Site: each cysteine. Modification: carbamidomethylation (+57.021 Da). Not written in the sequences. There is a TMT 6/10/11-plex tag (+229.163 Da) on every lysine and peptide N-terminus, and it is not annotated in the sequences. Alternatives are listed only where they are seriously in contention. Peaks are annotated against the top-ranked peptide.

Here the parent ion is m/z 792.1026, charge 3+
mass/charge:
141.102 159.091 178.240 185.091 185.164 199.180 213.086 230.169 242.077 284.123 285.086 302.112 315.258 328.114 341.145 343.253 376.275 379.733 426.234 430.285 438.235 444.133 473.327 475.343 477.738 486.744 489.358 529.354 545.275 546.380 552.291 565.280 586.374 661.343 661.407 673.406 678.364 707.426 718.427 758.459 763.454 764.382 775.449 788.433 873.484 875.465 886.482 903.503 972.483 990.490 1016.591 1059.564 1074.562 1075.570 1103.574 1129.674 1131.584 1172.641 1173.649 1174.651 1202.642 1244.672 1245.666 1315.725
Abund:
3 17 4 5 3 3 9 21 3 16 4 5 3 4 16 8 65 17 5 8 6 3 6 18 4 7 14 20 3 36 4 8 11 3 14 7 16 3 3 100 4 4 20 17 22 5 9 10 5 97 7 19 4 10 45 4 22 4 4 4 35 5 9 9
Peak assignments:
376.275: y1+ +K
475.343: y2+ +V
546.380: y3+ +A
661.407: y4+ +D
758.459: y5+ +P
379.733: y5++
873.484: y6+ +D
1059.564: y7+ +W
1172.641: y8+ +I
343.253: b1+ +I
430.285: b2+ +S
529.354: b3+ +V
586.374: b4+ +G
673.406: b5+ +S
788.433: b6+ +D
875.465: b7+ +S
990.490: b8+ +D
1103.574: b9+ +L
1202.642: b10+ +V
1315.725: b11+ +I
972.483: b8-H2O+
315.258: a1+
1174.651: a10+
185.091: internal DP-CO
213.086: internal DP
284.123: internal PDA
302.112: internal WD
328.114: internal DPD
159.091: W immonium
230.169: cleaved tag
1173.649: y8+ M+1
Possible peptides: {"ISVGSDSDLVIWDPDAVK": "confident, 99%"}
Modified residues: only the fixed ones
Error: +1.1 ppm
Matched intensity: 74%
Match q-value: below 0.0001

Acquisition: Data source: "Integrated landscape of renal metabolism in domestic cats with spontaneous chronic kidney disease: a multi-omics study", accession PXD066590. The sample was sourced from Felis catus. The enzyme used for digestion was trypsin. Recorded on Orbitrap Fusion Lumos.